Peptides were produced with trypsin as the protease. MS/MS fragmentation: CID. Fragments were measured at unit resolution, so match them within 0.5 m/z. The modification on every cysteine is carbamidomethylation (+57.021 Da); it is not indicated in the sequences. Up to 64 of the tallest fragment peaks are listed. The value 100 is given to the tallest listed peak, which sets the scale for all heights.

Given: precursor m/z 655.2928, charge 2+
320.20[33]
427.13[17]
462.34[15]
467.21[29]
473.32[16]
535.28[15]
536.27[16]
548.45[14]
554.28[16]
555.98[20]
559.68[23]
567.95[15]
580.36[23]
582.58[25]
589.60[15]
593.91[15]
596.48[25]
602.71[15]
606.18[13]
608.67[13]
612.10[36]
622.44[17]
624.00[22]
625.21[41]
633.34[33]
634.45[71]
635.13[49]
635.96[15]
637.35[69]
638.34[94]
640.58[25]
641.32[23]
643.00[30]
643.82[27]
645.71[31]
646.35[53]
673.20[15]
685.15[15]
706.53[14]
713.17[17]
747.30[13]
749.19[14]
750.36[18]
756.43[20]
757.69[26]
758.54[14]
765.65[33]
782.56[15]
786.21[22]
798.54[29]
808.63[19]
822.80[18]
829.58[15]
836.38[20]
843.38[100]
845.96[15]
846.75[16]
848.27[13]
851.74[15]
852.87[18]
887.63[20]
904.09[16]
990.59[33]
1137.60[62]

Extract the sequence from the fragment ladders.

Precursor m/z = 655.2928, charge = 2+, neutral mass = 1308.571 Da.

y series, read from the C-terminus, starting from water plus a proton (19.018):
y? 462.34: +443.32 = residues not identified by this step
y? 625.21: +162.87 = Y
y? 756.43: +131.22 = M
y? 843.38: +86.95 = S
y? 990.59: +147.21 = F
y? 1137.60: +147.01 = F
MH+ minus the last y ion: 171.98 = perhaps A + T, or D + G (order unknown)

b series | from N-terminus | start H+ (1.007):
b2 320.20: +319.19 = perhaps R + Y (order unknown)
b3 467.21: +147.01 = F
b4 554.28: +87.07 = S
b6 848.27: +293.99 = perhaps F + F, or F + M(+15.99), or M + Y, or M(+15.99) + M(+15.99) (order unknown)
From the final b ion to the full peptide (MH+, water subtracted): 443.30 = residues not identified by this step

These singly charged ions give only part of the sequence: [gap 171.98]FFSMY[gap 443.32].

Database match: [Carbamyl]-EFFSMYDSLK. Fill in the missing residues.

[Carbamyl]-E accounts for the 171.98 gap (calc. 172.048).
DSLK accounts for the 443.32 gap (calc. 443.238).
Total: 1308.570 Da calculated, 1308.571 Da from the precursor.

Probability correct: 85%
Peak assignments: {"843.38": "y7", "1137.60": "y9", "646.35": "precursor-H2O^2", "625.21": "y5", "320.20": "b2", "990.59": "y8", "467.21": "b3", "756.43": "y6", "536.27": "b4-H2O", "554.28": "b4", "462.34": "y4", "848.27": "b6"}